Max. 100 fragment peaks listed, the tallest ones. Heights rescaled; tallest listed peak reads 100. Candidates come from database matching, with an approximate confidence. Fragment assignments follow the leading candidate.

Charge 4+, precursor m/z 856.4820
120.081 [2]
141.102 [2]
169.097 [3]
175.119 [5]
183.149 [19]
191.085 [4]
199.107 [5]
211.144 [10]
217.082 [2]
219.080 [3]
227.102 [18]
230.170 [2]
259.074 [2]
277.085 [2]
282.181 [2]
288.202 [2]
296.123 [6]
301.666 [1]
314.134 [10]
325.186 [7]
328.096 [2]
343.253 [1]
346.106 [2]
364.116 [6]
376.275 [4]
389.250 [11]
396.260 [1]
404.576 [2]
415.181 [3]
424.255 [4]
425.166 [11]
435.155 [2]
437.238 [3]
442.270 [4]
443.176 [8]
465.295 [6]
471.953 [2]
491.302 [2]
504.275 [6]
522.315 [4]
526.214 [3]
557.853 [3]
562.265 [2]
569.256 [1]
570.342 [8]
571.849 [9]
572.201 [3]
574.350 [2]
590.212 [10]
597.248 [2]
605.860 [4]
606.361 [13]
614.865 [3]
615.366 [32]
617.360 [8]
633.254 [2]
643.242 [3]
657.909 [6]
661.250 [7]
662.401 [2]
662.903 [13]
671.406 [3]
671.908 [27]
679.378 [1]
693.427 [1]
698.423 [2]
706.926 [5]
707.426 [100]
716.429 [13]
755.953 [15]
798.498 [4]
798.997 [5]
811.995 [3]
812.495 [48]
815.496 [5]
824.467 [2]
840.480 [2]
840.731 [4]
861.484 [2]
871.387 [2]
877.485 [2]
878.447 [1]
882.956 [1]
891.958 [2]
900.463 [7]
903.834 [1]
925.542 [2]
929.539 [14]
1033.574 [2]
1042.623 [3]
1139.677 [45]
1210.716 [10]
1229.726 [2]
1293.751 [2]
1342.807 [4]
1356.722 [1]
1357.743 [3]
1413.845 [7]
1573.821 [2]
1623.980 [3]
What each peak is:
175.119 y1
288.202 y2
389.250 y3
504.275 y4
617.360 y5
716.429 y6
815.496 y7
929.539 y8
1042.623 y9
1139.677 y10
570.342 y10^2
1210.716 y11
605.860 y11^2
1357.743 y12
679.378 y12^2
1573.821 y14
900.463 y16^2
465.295 b5^2
522.315 b6^2
571.849 b7^2
1229.726 b8
615.366 b8^2
1342.807 b9
671.908 b9^2
1413.845 b10
707.426 b10^2
755.953 b11^2
1623.980 b12
812.495 b12^2
925.542 b14^2
1033.574 b16^2
698.423 y6-H2O
1293.751 y12-CH4SO
606.361 b8-H2O^2
662.903 b9-H2O^2
840.480 p-CH4SO^4
141.102 int. AP-CO
169.097 int. AP
183.149 int. PI-CO
191.085 int. M(ox)A-CO
199.107 int. PE-CO
211.144 int. PI
217.082 int. ES
219.080 int. M(ox)A
227.102 int. PE
259.074 int. EM(ox)-H2O
277.085 int. EM(ox)
282.181 int. IAP
296.123 int. PES-H2O
314.134 int. PES
325.186 int. PIN
346.106 int. SEM(ox)-H2O
364.116 int. SEM(ox)
424.255 int. PINV
435.155 int. SEM(ox)A
437.238 int. PIPE
443.176 int. PESE
590.212 int. PESEM(ox)
661.250 int. PESEM(ox)A
230.170 whole tag
840.731 p-CH4SO^4 isotope
Suggested sequence: (tmt)-K(tmt)LGGDNVSIAPIPESEM(ox)APINVVLDTLR (0.99)
Calculated monoisotopic mass: 3421.8896 Da
Mass error: +2.7 ppm
Share of listed intensity explained: 85%
Bonds covered: 21 of 27
Neutral mass: 3421.899 Da

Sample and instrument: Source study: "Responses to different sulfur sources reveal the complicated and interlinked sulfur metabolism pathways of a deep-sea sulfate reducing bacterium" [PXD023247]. Sample origin: Oceanidesulfovibrio marinus. Conditions of this sample: run type: fraction series; strain: CS1; material: cells. Peptides were produced with trypsin as the protease. Setup: Q Exactive Plus, HCD.